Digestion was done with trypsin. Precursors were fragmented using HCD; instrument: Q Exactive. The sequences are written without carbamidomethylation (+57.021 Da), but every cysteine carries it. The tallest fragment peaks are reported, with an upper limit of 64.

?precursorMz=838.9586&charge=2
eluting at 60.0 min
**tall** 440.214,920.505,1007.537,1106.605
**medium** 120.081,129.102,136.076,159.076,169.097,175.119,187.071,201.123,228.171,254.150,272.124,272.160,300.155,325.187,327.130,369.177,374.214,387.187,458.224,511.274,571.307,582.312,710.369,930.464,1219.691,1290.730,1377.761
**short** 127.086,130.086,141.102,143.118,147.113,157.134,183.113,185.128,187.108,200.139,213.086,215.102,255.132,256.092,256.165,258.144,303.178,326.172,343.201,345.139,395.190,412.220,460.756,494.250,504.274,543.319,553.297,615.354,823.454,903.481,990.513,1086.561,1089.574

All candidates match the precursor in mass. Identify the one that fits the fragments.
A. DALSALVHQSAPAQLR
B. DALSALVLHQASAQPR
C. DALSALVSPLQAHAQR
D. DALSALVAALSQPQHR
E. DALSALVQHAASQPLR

Option C, DALSALVSPLQAHAQR. Matched b and y fragment ions: 12 for A, 14 for B, 20 for C, 12 for D and 12 for E.

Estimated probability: 99%
Annotated peaks: 157.13 -> int. AL-28, 159.08 -> a2, 169.10 -> int. VS-18, 175.12 -> y1, 183.11 -> int. LS-18, 185.13 -> int. AL, 187.07 -> b2, 187.11 -> int. VS, 201.12 -> int. LS, 272.16 -> a3, 300.16 -> b3, 303.18 -> y2, 369.18 -> b4-18, 374.21 -> y3, 387.19 -> b4, 440.21 -> b5-18, 458.22 -> b5, 460.76 -> y8^2+, 494.25 -> y4-17, 504.27 -> y9^2+, 511.27 -> y4, 553.30 -> b6-18, 571.31 -> b6, 582.31 -> y5, 710.37 -> y6, 823.45 -> y7, 903.48 -> y8-17, 920.51 -> y8, 990.51 -> y9-17, 1007.54 -> y9, 1089.57 -> y10-17, 1106.61 -> y10, 1219.69 -> y11, 1290.73 -> y12, 1377.76 -> y13